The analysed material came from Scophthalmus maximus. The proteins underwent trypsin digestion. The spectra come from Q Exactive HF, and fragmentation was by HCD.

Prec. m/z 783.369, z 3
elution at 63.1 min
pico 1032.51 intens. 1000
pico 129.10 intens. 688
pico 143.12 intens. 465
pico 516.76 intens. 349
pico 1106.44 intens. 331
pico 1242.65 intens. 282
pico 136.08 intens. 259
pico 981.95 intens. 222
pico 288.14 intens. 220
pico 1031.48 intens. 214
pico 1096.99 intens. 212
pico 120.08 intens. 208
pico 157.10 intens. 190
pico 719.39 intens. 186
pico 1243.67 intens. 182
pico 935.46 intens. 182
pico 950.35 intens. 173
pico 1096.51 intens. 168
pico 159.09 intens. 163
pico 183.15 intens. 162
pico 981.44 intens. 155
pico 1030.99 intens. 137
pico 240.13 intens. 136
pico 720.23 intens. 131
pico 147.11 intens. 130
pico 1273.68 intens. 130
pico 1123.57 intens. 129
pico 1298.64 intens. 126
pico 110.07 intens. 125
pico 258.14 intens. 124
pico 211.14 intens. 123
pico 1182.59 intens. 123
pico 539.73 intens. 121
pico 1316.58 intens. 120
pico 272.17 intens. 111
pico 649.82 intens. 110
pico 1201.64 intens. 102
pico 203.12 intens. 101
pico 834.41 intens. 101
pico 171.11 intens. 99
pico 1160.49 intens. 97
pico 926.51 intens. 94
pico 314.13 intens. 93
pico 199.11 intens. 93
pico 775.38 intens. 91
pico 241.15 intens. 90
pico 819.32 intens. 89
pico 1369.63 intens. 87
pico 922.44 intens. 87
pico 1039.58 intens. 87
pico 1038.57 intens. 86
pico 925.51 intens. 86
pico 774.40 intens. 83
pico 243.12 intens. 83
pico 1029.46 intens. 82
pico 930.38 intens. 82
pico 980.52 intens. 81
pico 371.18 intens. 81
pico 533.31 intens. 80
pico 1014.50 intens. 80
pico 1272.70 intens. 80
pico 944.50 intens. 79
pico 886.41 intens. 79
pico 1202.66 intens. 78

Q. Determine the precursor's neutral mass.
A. Mass (neutral) 2347.085 Da, computed as (m/z − 1.00728) × 3.

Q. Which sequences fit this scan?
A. GVMVC[+57.0215]DSHGYPLPTDWTWVK - 99%

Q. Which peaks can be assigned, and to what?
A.
147.11  y1
533.31  y4
719.39  y5
834.41  y6
935.46  y7
1032.51  y8
516.76  y8++
1242.65  y10
981.44  y16++
157.10  b2
288.14  b3
1106.44  b10
1316.58  b12
1014.50  y8-H2O
129.10  a2
171.11  int(PT-CO)
183.15  int(PL-CO)
199.11  int(PT)
211.14  int(PL)
314.13  int(PTD)
110.07  immonium H
136.08  immonium Y
159.09  immonium W

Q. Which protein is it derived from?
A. Basigin (BSG, A0A8D3AK13), residues 244 to 263 (other genes whose proteins hold it: 2).

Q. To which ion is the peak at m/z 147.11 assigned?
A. Assignment for m/z 147.11: y1, i.e. the last residue (K), charge 1+.